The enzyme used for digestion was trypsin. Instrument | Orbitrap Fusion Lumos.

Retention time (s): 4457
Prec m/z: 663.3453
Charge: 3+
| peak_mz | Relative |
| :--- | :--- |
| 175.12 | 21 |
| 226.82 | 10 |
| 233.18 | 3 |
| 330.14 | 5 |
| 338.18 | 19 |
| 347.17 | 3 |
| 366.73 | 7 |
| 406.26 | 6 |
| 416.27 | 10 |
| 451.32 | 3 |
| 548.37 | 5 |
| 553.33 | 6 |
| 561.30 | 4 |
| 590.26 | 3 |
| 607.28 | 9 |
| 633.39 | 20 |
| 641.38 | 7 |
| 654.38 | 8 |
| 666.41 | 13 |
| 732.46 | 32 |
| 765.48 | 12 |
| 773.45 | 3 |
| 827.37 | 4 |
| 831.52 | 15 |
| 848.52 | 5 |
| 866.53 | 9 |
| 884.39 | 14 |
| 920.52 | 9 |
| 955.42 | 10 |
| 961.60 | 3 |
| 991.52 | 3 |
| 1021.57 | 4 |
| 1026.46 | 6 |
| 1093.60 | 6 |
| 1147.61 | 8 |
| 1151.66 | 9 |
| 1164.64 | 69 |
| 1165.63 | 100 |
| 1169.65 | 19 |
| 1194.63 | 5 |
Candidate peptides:
#1 (tmtpro)-ASLGVVMAAGGYPGDYR | secure
Modified residues: a TMTpro tag on the N-terminus
Formula: C82[13C]7H139N21[15N]2O26S
Calculated mass: 1987.0158 Da
Intensity explained: 31%
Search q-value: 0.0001
Measured neutral mass: 1987.014 Da
Order taken from the database: A1-G4, G11-Y12, P13-D15
Labelled peaks: 732.46 = b5 | 175.12 = y1 | 633.39 = b4 | 338.18 = y2 | 831.52 = b6 | 884.39 = y8 | 955.42 = y9 | 607.28 = y5 | 1026.46 = y10 | 548.37 = a3 | 827.37 = y7 | 590.26 = y5-NH3
Likely interfering peptide: (tmtpro)-TFLVTIGDR, charge 2, m/z 663.39; its peaks: 347.17 = y3 | 553.33 = b2 | 561.30 = y5 | 666.41 = b3 | 765.48 = b4 | 773.45 = y7 | 866.53 = b5 | 920.52 = y8 | 1151.66 = b8